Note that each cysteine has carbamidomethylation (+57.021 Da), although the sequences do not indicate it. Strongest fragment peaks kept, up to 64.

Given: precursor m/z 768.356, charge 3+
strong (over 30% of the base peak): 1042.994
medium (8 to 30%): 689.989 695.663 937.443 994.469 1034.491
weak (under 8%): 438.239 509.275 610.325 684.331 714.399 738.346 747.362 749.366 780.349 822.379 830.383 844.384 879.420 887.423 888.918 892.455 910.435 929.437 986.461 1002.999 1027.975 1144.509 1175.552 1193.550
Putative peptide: AM(+15.99)PNTLM(+31.99)FRPADGNETAGAYK (prob. 40%) or another sequence or form (prob. 60%)
Observed mass: 2302.046 Da
Ions assigned:
438.239,y4
509.275,y5 +A
610.325,y6 +T
910.435,y9 +GNE
1193.550,y12 +PAD
830.383,y15²⁺ +M(+31.99)FR
937.443,y17²⁺ +TL
994.469,y18²⁺ +N
1042.994,y19²⁺ +P
695.663,y19³⁺
1175.552,y12-H2O
1034.491,y19-NH3²⁺

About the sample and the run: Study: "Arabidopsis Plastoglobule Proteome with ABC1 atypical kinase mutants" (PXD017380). organism=Arabidopsis thaliana. Recorded for this sample: strain: Col-0; time: 2.5 weeks growth; medium: soil, 16 hour photoperiod. Protein digestion was performed with trypsin. MS instrument: Q Exactive.